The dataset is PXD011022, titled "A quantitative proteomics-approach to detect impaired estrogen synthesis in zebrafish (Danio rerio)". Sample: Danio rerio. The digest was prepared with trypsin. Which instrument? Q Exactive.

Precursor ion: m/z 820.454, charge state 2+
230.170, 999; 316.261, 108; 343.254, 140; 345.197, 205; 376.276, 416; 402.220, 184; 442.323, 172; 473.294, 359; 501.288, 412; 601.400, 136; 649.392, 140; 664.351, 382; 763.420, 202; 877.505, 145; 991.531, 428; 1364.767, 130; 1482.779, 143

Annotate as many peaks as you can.
- 376.276: y1 +K[+229.1629]
- 649.392: y4 +MAA
- 877.505: y6 +LD
- 345.197: b1 +[+229.1629]-D
- 402.220: b2 +G
- 501.288: b3 +V
- 664.351: b4 +Y
- 763.420: b5 +V
- 991.531: b7 +LD
- 473.294: a3
- 230.170: intact tag

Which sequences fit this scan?
[+229.1629]-DGVYVLDMAAK[+229.1629] 0.99

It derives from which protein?
ATP-citrate synthase (aclyb, R4GEU0), residues 210 to 220; the same sequence is also encoded elsewhere (other genes: 1).

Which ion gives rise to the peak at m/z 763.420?
What appears at m/z 763.420 is b5, namely the first 5 residues (DGVYV), charge 1+.

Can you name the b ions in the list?
b1, b2, b3, b4, b5 and b7.

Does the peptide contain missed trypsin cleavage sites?
No missed sites.